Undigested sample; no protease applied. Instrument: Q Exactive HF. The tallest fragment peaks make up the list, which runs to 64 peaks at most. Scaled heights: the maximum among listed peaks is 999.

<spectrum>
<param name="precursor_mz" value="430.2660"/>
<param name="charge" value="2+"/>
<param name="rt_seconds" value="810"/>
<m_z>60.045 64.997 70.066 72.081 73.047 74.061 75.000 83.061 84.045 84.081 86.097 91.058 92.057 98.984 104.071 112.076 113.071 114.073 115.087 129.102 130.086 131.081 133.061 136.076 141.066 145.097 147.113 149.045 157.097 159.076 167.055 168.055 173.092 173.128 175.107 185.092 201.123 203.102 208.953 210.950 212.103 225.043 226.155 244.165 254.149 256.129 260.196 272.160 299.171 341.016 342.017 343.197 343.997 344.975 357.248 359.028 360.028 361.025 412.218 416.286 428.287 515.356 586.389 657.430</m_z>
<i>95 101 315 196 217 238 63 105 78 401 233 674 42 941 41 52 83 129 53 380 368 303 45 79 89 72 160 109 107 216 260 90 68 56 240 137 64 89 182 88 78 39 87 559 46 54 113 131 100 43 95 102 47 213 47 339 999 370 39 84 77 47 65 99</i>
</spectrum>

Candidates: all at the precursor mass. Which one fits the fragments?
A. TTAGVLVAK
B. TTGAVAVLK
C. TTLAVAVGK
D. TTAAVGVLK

Chosen: D (TTAAVGVLK). Compare the matched b and y ions: 4 for A, 4 for B, 3 for C and 7 for D.

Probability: 0.98
What each peak is: 84.081 Imm-K-NH3, 129.102 y1-H2O, 130.086 y1-NH3, 175.107 a2, 74.061 a1, 86.097 Imm-L/I, 72.081 Imm-V, 147.113 y1, 185.092 b2-H2O, 260.196 y2, 657.430 y7, 203.102 b2, 416.286 y4, 586.389 y6, 256.129 b3-H2O, 515.356 y5